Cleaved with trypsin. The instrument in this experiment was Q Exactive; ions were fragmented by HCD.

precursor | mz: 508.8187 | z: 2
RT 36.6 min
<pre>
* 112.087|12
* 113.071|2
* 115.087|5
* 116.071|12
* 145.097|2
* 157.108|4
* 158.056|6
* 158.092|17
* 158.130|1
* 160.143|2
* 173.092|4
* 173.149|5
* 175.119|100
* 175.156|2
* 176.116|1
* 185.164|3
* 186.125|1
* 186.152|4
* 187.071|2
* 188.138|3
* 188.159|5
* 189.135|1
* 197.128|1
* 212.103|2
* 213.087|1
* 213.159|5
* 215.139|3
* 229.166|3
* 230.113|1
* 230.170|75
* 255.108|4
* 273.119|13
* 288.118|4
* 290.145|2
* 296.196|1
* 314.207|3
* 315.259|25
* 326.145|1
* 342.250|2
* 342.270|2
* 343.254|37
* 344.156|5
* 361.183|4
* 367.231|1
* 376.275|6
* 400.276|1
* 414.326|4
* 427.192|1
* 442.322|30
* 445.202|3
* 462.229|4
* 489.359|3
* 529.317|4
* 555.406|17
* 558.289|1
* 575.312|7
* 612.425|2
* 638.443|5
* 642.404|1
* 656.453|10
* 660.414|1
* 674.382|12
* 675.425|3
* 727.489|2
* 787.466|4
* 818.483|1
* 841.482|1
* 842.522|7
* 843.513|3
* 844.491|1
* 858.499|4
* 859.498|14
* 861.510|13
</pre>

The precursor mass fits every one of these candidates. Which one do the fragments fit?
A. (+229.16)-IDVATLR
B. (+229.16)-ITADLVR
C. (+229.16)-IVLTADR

Best fit: C
The counts of b and y ions that match are 4 for A, 4 for B and 12 for C.

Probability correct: 99%
Assignments:
- 112.09: R-NH3 immonium
- 145.10: int. TA-CO
- 157.11: y1-H2O
- 158.09: y1-NH3
- 173.09: int. TA
- 175.12: y1
- 185.16: int. VL-CO
- 187.07: int. AD
- 197.13: int. LT-H2O
- 213.16: int. VL
- 215.14: int. LT
- 230.17: cleaved tag
- 273.12: y2-NH3
- 288.12: int. TAD
- 290.15: y2
- 296.20: int. VLT-H2O
- 314.21: int. VLT
- 315.26: a1
- 343.25: b1
- 344.16: y3-NH3
- 361.18: y3
- 414.33: a2
- 442.32: b2
- 445.20: y4-NH3
- 462.23: y4
- 555.41: b3
- 558.29: y5-NH3
- 575.31: y5
- 638.44: b4-H2O
- 656.45: b4
- 674.38: y6
- 727.49: b5
- 842.52: b6